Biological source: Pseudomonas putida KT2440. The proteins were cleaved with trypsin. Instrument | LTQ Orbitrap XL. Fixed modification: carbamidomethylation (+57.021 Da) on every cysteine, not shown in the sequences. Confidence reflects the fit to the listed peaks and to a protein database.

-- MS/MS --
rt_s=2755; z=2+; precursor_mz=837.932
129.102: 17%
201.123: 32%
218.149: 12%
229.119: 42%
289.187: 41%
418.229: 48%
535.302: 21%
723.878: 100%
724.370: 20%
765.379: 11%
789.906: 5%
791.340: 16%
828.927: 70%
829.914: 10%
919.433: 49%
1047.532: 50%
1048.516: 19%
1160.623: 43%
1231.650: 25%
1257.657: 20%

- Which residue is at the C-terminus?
  K, that is, lysine.

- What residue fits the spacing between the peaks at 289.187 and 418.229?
  Taking the difference yields 129.042, in agreement with glutamate (E), residue mass 129.043.

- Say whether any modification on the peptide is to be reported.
  Negative.

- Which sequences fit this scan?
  {"VESQALKKEEDEAAK": "99%"}

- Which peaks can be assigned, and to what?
  * 129.10 = y1-H2O
* 201.12 = a2
* 218.15 = y2
* 229.12 = b2
* 289.19 = y3
* 418.23 = y4
* 723.88 = y13++
* 791.34 = y7
* 828.93 = prec-H2O++
* 919.43 = y8
* 1047.53 = y9
* 1160.62 = y10
* 1231.65 = y11

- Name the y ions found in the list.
  y2, y3, y4, y7, y8, y9, y10, y11 and y13.

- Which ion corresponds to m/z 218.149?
  m/z 218.149 = y2; the last 2 residues (AK), charge 1+.

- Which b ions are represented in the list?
  b2.

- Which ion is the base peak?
  The ion observed at m/z 723.878 is y13++. It represents the last 13 residues (SQALKKEEDEAAK), charge 2+.